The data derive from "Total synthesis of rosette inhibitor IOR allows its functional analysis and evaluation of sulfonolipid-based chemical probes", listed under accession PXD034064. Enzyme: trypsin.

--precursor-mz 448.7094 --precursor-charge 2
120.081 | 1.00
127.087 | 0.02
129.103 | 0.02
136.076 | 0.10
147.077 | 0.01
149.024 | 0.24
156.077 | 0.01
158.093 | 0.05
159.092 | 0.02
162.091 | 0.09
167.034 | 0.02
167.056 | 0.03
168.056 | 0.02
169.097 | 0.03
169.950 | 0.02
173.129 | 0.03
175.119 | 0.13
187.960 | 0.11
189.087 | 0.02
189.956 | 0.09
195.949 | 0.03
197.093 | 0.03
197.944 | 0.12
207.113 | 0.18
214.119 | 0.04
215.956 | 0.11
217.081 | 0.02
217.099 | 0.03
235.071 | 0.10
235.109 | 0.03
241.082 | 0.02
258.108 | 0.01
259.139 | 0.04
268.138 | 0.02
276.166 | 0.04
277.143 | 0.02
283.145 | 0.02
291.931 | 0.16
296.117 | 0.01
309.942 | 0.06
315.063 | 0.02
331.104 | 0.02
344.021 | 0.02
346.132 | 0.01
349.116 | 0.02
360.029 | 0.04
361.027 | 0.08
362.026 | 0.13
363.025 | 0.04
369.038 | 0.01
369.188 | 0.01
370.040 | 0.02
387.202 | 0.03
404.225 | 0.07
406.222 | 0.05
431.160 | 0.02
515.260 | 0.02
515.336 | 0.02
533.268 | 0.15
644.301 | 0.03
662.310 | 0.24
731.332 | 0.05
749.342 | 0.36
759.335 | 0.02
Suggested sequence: FSEEQTR
Probability correct: 0.99
Other contenders: n/a
Modifications: none; Monoisotopic mass: 895.4036 Da; Mass error: +0.8 ppm; Share of listed intensity explained: 54%; Bond coverage: 6 of 6; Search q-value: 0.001; Species: Salpingoeca rosetta; Residues the ladder does not order: none
Fragment assignments: 175.119 is y(1) +R; 276.166 is y(2) +T; 404.225 is y(3) +Q; 533.268 is y(4) +E; 662.310 is y(5) +E; 749.342 is y(6) +S; 235.109 is b(2) +FS; 158.093 is y(1)-NH3; 259.139 is y(2)-NH3; 387.202 is y(3)-NH3; 515.260 is y(4)-H2O; 644.301 is y(5)-H2O; 731.332 is y(6)-H2O; 217.099 is b(2)-H2O; 207.113 is a(2); 189.087 is int(SE-CO); 217.081 is int(SE); 258.108 is int(EQ); 120.081 is imm F